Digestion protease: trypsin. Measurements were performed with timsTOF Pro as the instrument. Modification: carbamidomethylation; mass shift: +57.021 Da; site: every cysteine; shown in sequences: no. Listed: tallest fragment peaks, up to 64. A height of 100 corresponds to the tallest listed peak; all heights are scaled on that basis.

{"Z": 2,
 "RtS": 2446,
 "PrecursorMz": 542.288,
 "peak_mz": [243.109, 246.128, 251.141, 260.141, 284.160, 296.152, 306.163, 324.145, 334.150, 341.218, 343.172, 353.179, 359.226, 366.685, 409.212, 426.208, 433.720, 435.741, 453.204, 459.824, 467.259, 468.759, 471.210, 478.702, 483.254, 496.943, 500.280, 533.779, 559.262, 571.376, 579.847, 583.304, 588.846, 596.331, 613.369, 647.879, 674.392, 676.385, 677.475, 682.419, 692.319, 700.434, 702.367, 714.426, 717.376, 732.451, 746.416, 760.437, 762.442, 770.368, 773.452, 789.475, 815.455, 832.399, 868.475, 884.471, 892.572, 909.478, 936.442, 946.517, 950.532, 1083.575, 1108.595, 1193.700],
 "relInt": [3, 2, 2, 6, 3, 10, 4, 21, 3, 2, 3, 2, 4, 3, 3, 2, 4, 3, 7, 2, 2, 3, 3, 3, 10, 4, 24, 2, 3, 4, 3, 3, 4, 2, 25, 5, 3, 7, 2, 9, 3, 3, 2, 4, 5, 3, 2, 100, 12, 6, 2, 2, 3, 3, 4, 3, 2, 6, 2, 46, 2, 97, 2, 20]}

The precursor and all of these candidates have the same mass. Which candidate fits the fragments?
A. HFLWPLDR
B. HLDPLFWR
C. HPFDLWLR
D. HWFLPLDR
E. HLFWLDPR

(D)
b and y ions matched in the spectrum: 3 for A, 2 for B, 2 for C, 7 for D and 3 for E.

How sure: confident, 99%
Annotation: y4 (500.280) | y5 (613.369) | y6 (760.437) | y7 (946.517) | b2 (324.145) | b3 (471.210) | b7 (909.478) | y4-NH3 (483.254) | y5-NH3 (596.331) | b3-H2O (453.204) | a2 (296.152) | parent-NH3^2 (533.779) | parent (1083.575)